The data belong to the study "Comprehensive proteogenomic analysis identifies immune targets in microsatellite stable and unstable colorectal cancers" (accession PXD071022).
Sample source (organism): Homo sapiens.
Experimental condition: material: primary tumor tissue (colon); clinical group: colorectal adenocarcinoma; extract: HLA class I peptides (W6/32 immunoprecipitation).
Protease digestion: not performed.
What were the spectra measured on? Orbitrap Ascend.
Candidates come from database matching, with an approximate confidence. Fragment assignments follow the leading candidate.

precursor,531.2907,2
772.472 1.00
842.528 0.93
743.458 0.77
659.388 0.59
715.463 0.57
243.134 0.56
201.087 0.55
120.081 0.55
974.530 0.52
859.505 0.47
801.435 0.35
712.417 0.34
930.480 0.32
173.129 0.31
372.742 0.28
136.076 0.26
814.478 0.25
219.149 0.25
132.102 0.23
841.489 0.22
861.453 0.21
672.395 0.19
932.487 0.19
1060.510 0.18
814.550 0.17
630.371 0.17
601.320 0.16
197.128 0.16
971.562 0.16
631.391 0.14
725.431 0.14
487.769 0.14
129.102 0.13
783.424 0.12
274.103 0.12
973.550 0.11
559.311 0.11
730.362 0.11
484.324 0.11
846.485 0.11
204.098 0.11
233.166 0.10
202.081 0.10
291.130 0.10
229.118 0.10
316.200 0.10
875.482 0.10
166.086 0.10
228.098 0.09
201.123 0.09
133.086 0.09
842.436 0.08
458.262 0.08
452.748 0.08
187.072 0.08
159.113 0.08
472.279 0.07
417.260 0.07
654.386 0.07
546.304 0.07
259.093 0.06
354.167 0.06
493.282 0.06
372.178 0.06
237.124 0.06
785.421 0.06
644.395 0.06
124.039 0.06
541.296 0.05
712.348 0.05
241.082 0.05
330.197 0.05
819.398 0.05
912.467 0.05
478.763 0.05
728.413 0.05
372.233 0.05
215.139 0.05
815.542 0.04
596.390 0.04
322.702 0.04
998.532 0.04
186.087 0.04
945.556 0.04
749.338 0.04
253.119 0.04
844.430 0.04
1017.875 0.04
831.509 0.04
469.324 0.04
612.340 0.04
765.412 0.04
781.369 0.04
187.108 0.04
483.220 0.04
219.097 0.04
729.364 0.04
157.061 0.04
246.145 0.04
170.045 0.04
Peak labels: 132.102 y1 | 861.453 y7 | 974.530 y8 | 487.769 y8(2+) | 201.123 b2 | 458.262 b4 | 559.311 b5 | 672.395 b6 | 801.435 b7 | 930.480 b8 | 243.134 y2-H2O | 372.178 y3-H2O | 844.430 y7-NH3 | 478.763 y8-H2O(2+) | 541.296 b5-H2O | 654.386 b6-H2O | 783.424 b7-H2O | 912.467 b8-H2O | 173.129 a2 | 644.395 a6 | 472.279 internal-LKET
Top hit: SLKETIEEL (prob. 0.99)
Chemical formula: C46H80N10O18 | Theoretical neutral mass: 1060.5652 Da | Mass error: +1.5 ppm | Bond coverage: 7 of 8 | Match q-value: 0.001 | From protein: Protein Hook homolog 3 (HOOK3, Q86VS8) | Position in protein: 419-427 | Protein's organism: Homo sapiens | Residues the ladder does not order: K3-E4
Looks chimeric with: FLRELISNA (2+), giving 204.098 y2 | 291.130 y3 | 417.260 b3 | 546.304 b4 | 659.388 b5 | 772.472 b6 | 859.505 b7 | 973.550 b8